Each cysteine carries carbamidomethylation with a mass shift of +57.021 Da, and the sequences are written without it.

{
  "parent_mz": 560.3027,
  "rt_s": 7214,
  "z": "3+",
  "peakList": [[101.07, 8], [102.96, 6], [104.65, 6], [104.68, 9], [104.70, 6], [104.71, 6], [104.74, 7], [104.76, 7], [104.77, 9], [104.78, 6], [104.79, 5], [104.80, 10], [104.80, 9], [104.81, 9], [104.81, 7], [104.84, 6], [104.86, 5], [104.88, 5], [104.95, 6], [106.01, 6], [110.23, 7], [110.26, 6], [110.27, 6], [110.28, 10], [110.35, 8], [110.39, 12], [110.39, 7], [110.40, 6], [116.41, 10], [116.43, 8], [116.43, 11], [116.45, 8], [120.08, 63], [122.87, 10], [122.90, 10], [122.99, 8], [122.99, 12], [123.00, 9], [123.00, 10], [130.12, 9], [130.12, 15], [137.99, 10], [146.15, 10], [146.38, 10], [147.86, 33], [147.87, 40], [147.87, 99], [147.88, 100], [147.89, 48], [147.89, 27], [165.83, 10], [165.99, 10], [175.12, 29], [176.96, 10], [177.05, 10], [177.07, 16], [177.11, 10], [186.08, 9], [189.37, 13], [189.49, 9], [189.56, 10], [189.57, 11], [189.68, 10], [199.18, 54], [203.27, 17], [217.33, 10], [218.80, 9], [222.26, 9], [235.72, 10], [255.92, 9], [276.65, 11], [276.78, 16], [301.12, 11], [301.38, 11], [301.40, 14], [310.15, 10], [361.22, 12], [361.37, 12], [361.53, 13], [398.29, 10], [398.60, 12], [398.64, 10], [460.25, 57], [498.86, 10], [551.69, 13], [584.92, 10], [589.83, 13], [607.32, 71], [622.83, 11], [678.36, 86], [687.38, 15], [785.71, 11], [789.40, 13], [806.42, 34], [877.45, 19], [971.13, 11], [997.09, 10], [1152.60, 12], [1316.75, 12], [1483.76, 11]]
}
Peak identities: 101.07 (Imm-Q), 120.08 (Imm-F), 175.12 (y1), 199.18 (a2), 460.25 (y4), 607.32 (y5), 678.36 (y6), 789.40 (y7-NH3), 806.42 (y7), 877.45 (y8), 1152.60 (y11)
Top hit: IIGSGVGFAAQAFGIDR
ID confidence: strong
Alternatives: nothing close
PTMs: none; Molecular formula: C76H119N21O22; Source protein: Aldehyde:ferredoxin oxidoreductase, tungsten-containing (aor, Q72CV4); Measured neutral mass: 1677.886 Da; Residues the ladder does not order: I1-V6, G7-A9, G14-D16

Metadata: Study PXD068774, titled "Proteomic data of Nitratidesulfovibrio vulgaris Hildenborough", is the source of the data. The sample was taken from Nitratidesulfovibrio vulgaris str. Hildenborough. Experimental condition: strain: Hildenborough DSM 644; material: whole cell pellet; treatment: no sulfamethoxazole; dose: 0 µM; medium: hydrogen, acetate, sulfate; time: day 31, late stationary phase; extract: tryptic digest of crude extract. Proteolysis: trypsin. Mass spectrometer Orbitrap Fusion, fragmentation HCD.